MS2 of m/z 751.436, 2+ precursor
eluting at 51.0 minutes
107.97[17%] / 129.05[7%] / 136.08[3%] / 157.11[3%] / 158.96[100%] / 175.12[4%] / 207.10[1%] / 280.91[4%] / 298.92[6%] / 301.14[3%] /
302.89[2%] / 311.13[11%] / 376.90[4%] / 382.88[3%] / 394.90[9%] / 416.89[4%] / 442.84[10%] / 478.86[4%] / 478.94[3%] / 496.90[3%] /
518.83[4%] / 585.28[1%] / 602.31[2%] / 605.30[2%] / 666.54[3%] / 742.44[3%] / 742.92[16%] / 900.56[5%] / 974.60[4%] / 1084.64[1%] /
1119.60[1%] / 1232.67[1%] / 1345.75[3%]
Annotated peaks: {"y1 +R": 175.12, "y5": 602.31, "y10": 1119.60, "y11 +L": 1232.67, "y12 +L": 1345.75, "b8": 900.56, "b10 +PS": 1084.64, "y1-H2O": 157.11, "y5-NH3": 585.28, "prec-H2O++": 742.44, "prec-NH3++": 742.92, "Imm-Y": 136.08}
Leading candidate: RLLAVYALPSWGR
Chance of being right: 0.99
Modifications: none
Formula: C71H112N20O16
Calculated mass: 1500.8565 Da
Intensity explained: 18%
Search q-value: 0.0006
Organism: Homo sapiens
Residues whose order the peaks leave open: A4-L8, P9-S10, W11-G12

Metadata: Sample origin: Homo sapiens. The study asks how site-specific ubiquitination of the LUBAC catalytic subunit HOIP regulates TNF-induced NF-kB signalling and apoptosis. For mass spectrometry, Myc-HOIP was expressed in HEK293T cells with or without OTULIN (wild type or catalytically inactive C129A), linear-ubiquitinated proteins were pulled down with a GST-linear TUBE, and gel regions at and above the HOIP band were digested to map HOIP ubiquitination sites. Peptides were produced with trypsin as the protease. Peptides were fragmented with HCD and the spectra were recorded on Q Exactive.